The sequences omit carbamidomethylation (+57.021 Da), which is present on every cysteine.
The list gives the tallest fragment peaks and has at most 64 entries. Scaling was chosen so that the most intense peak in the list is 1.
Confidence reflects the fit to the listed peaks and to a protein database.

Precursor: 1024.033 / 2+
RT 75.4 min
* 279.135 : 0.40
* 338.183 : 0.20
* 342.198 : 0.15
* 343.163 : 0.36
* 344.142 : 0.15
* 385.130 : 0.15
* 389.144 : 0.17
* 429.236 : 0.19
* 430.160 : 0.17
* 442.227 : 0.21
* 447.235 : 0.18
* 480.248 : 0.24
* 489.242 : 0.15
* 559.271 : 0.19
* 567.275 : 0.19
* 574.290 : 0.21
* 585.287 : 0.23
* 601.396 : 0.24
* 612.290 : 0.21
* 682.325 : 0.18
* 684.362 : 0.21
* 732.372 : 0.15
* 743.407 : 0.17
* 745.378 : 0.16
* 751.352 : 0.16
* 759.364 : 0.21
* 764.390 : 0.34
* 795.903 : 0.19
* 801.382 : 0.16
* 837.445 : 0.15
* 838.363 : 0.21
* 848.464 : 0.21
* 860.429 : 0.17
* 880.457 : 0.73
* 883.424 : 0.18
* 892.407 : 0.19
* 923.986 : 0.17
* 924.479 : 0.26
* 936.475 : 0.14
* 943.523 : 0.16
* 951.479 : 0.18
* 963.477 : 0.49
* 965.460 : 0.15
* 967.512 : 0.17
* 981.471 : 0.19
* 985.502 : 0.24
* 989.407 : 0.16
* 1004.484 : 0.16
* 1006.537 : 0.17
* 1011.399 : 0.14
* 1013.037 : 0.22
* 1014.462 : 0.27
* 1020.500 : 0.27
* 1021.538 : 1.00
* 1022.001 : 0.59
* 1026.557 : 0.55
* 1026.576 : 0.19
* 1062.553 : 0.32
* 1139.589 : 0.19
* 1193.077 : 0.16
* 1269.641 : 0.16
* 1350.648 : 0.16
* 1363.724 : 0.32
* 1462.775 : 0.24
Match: SLSPAEVTSLVDSCLDLLK
Posterior probability: 90%
Theoretical neutral mass: 2046.0555 Da | Bonds covered: 8 of 18 | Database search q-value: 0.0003
Peak annotations:
m/z 601.396: y5
m/z 848.464: y7
m/z 963.477: y8
m/z 1062.553: y9
m/z 1363.724: y12
m/z 1462.775: y13
m/z 880.457: y16^2
m/z 923.986: y17^2
m/z 585.287: b6
m/z 684.362: b7
m/z 985.502: b10
m/z 743.407: y6-H2O
m/z 567.275: b6-H2O
m/z 967.512: b10-H2O
m/z 924.479: y17^2+i

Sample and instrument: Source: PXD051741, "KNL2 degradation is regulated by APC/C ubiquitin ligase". Source species: Arabidopsis thaliana. Sample details: extract: IgG bead affinity purification, in-gel tryptic digest. Peptides were generated by digestion with trypsin. Run on maXis.